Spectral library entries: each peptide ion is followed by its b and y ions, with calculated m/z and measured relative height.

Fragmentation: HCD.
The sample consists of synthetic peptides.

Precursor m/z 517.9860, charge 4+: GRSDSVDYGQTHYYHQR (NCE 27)
<pre>
(1189.55 4) y9
(1132.53 2) y8
(1004.47 34) y7
(937.40 4) b9
(903.42 41) y6
(880.38 12) b8
(827.37 4) y13^2+
(783.86 16) y12^2+
(766.36 72) y5
(734.32 999) y11^2+
(717.32 371) b7
(676.81 594) y10^2+
(603.30 125) y4
(602.29 217) b6
(595.28 857) y9^2+
(566.77 61) y8^2+
(522.91 4) y12^3+
(503.22 685) b5
(502.74 124) y7^2+
(489.88 85) y11^3+
(469.20 6) b9^2+
(452.21 86) y6^2+
(451.54 153) y10^3+
(440.69 10) b8^2+
(440.24 53) y3
(416.19 90) b4
(397.19 35) y9^3+
(383.69 9) y5^2+
(378.18 8) y8^3+
(359.16 45) b7^2+
(335.49 5) y7^3+
(303.18 37) y2
(302.15 10) y4^2+
(301.65 32) b6^2+
(301.16 4) b3
(252.11 38) b5^2+
(220.62 2) y3^2+
(214.13 6) b2
(208.60 3) b4^2+
(175.12 21) y1
</pre>

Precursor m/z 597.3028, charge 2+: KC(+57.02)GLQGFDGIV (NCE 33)
<pre>
(1076.52 186) b10
(963.44 999) b9
(906.41 181) b8
(791.39 183) b7
(644.32 208) b6
(587.30 139) b5
(482.22 40) b9^2+
(459.24 75) b4
(453.71 19) b8^2+
(396.20 13) b7^2+
(346.15 11) b3
(322.66 21) b6^2+
(289.13 50) b2
(231.17 73) y2
(118.09 270) y1
</pre>

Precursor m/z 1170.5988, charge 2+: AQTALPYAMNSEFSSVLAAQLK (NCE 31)
<pre>
(1855.93 999) y17
(1758.87 82) y16
(1595.81 237) y15
(1524.77 244) y14
(1393.73 305) y13
(1279.69 242) y12
(1192.66 134) y11
(1063.61 331) y10
(985.01 49) y18^2+
(928.47 454) y17^2+
(916.55 290) y9
(829.51 170) y8
(798.41 56) y15^2+
(742.48 98) y7
(643.41 395) y6
(582.32 45) b6
(530.33 248) y5
(485.27 346) b5
(459.29 354) y4
(388.26 152) y3
(372.19 773) b4
(301.15 490) b3
(260.20 186) y2
(200.10 627) b2
(147.11 75) y1
</pre>

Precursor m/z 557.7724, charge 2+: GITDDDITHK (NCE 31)
<pre>
(968.43 71) b9
(944.43 999) y8
(843.38 401) y7
(730.33 116) b7
(728.36 365) y6
(613.33 91) y5
(472.72 574) y8^2+
(422.20 77) y7^2+
(385.22 153) y3
(284.17 137) y2
(171.11 421) b2
(147.11 413) y1
</pre>

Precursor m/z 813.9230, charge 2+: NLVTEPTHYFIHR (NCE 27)
<pre>
(1452.73 41) b12
(1399.71 53) y11
(1300.64 451) y10
(1199.60 160) y9
(1070.55 999) y8
(872.45 51) y6
(735.39 115) y5
(700.36 500) y11^2+
(650.83 339) y10^2+
(600.30 33) y9^2+
(572.33 106) y4
(557.29 40) b5
(535.78 137) y8^2+
(428.25 129) b4
(425.26 41) y3
(327.20 431) b3
(312.18 120) y2
(228.13 456) b2
(175.12 152) y1
</pre>

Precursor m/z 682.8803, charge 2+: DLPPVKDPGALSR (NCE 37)
<pre>
(1136.64 33) y11
(1039.59 187) y10
(942.54 50) y9
(843.47 86) y8
(765.41 8) b7
(715.37 80) y7
(650.39 3) b6
(625.37 6) y12^2+
(600.35 999) y6
(568.82 539) y11^2+
(522.29 3) b5
(520.30 186) y10^2+
(503.29 12) y5
(471.77 15) y9^2+
(446.27 5) y4
(423.22 6) b4
(422.24 46) y8^2+
(375.24 6) y3
(326.17 15) b3
(300.68 5) y6^2+
(262.15 10) y2
(229.12 43) b2
(175.12 42) y1
</pre>

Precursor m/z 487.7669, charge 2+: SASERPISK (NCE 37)
<pre>
(887.49 117) y8
(828.42 114) b8
(816.46 999) y7
(741.39 176) b7
(729.43 159) y6
(628.30 47) b6
(600.38 120) y5
(531.25 173) b5
(444.25 101) y8^2+
(408.73 133) y7^2+
(375.15 13) b4
(371.20 11) b7^2+
(347.23 16) y3
(314.66 35) b6^2+
(266.13 19) b5^2+
(246.11 54) b3
(234.14 324) y2
(159.08 425) b2
(147.11 271) y1
</pre>

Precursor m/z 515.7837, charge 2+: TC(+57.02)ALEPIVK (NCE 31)
<pre>
(929.51 63) y8
(884.45 4) b8
(785.39 10) b7
(769.48 999) y7
(698.44 371) y6
(672.30 7) b6
(585.36 163) y5
(575.25 30) b5
(465.26 123) y8^2+
(456.32 584) y4
(446.21 28) b4
(359.27 13) y3
(333.12 166) b3
(262.09 381) b2
(246.18 133) y2
(147.11 91) y1
</pre>

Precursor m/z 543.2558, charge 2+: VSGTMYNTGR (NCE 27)
<pre>
(986.44 779) y9
(899.40 999) y8
(842.38 175) y7
(753.32 4) b7
(741.33 581) y6
(639.28 13) b6
(610.29 759) y5
(493.72 69) y9^2+
(476.22 52) b5
(450.21 31) y8^2+
(447.23 279) y4
(421.69 38) y7^2+
(371.17 66) y6^2+
(345.18 104) b4
(333.19 73) y3
(305.65 7) y5^2+
(244.13 23) b3
(232.14 49) y2
(187.11 432) b2
(175.12 24) y1
</pre>